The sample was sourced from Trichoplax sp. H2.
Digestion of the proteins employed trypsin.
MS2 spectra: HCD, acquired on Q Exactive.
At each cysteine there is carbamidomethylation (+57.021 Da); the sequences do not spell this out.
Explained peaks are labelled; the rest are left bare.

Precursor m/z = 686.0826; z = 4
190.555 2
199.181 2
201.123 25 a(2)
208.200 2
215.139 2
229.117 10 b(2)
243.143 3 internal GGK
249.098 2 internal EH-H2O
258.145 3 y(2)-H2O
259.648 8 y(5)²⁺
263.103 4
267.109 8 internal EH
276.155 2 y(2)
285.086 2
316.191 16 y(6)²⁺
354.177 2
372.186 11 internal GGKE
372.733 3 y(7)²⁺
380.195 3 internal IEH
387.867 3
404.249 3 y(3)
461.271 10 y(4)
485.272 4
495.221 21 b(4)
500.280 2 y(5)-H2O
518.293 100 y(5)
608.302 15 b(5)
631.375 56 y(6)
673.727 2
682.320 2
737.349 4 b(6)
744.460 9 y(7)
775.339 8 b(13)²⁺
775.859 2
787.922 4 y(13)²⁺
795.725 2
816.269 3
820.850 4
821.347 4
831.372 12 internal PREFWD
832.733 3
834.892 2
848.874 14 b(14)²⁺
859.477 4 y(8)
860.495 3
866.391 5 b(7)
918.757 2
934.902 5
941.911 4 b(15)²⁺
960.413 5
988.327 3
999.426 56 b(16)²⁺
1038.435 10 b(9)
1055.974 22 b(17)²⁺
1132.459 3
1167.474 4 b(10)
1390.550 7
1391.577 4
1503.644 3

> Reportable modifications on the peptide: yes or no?
No, none.

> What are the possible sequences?
DIEHIEEGDEPREFWDILGGKEK (confidence 99%)

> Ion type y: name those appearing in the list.
y2, y3, y4, y5, y6, y7, y8 and y13.

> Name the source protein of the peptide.
HP domain-containing protein (TRIADDRAFT_54421, B3RRZ6, Trichoplax adhaerens), residues 604 to 626.

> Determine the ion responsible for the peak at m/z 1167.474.
That peak, m/z 1167.474, is b(10): the first 10 residues (DIEHIEEGDE), charge 1+.

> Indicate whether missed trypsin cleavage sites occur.
Uncut after R12 and K21; total 2.